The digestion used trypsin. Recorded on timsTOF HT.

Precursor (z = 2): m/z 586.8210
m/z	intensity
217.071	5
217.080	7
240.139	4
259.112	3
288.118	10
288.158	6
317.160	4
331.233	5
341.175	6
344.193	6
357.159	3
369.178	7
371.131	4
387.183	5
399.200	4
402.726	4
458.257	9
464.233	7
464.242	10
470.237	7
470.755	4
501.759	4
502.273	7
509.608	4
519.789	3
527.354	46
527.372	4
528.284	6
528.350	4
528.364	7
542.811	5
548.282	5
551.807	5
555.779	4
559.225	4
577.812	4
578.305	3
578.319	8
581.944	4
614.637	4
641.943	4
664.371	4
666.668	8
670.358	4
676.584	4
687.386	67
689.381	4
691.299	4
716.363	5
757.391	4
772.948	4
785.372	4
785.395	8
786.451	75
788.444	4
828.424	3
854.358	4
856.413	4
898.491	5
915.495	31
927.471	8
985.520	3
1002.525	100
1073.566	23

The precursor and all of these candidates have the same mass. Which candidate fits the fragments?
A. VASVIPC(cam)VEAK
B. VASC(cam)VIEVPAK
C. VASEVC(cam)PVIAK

Option C, VASEVC(cam)PVIAK. Totals of matched b and y ions: 5 for A, 5 for B and 11 for C.

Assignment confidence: 99%
Annotation:
217.080 → int(SE)
240.139 → b(3)-H2O
288.118 → int(ASE)
331.233 → y(3)
344.193 → y(6)^2
357.159 → int(VC(cam)P)
369.178 → b(4)-H2O
387.183 → b(4)
458.257 → y(8)^2
501.759 → y(9)^2
527.354 → y(5)
528.284 → y(10)-H2O^2
577.812 → parent-H2O^2
578.305 → parent-NH3^2
670.358 → y(6)-NH3
687.386 → y(6)
786.451 → y(7)
915.495 → y(8)
985.520 → y(9)-NH3
1002.525 → y(9)
1073.566 → y(10)